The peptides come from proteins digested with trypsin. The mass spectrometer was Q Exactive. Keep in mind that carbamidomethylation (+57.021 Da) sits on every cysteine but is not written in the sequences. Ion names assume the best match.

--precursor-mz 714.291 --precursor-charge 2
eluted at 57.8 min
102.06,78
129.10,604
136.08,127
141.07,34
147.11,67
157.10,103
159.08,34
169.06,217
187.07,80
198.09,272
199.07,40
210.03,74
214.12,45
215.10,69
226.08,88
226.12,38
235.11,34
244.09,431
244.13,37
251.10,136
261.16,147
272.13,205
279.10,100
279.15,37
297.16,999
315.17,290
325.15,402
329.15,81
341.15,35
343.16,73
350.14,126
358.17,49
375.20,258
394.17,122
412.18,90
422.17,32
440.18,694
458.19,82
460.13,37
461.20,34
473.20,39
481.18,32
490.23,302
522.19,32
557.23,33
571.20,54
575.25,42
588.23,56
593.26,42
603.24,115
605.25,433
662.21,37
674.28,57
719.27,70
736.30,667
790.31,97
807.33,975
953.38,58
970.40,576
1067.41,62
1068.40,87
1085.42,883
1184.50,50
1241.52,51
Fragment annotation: 807.33 -> y7 | 1085.42 -> y9 | 440.18 -> b5-H2O | 736.30 -> y6 | 129.10 -> y1-H2O | 970.40 -> y8 | 605.25 -> y5 | 244.09 -> b3 | 325.15 -> b4-H2O | 490.23 -> y4 | 315.17 -> a4 | 375.20 -> y3 | 169.06 -> b2-H2O | 272.13 -> internal-GVD | 261.16 -> y2 | 251.10 -> internal-DY-CO | 136.08 -> immonium Y | 350.14 -> internal-DYA | 603.24 -> b6-H2O | 157.10 -> internal-GV | 279.10 -> internal-DY | 790.31 -> y7-NH3 | 226.08 -> b3-H2O | 1068.40 -> y9-NH3 | 458.19 -> b5 | 329.15 -> internal-GGVD | 187.07 -> b2 | 102.06 -> a1 | 343.16 -> b4 | 719.27 -> y6-NH3 | 215.10 -> internal-VD | 147.11 -> y1 | 1067.41 -> y9-H2O | 953.38 -> y8-NH3 | 674.28 -> b7-H2O | 588.23 -> y5-NH3 | 1241.52 -> y11 | 1184.50 -> y10 | 358.17 -> y3-NH3 | 214.12 -> internal-GGV | 473.20 -> y4-NH3 | 244.13 -> y2-NH3 | 159.08 -> a2 | 235.11 -> internal-YA | 481.18 -> internal-DYAM
Call: EGGVDYAMDDNNK
Match probability: 99%
PTMs: none | Chemical formula: C57H86N16O25S | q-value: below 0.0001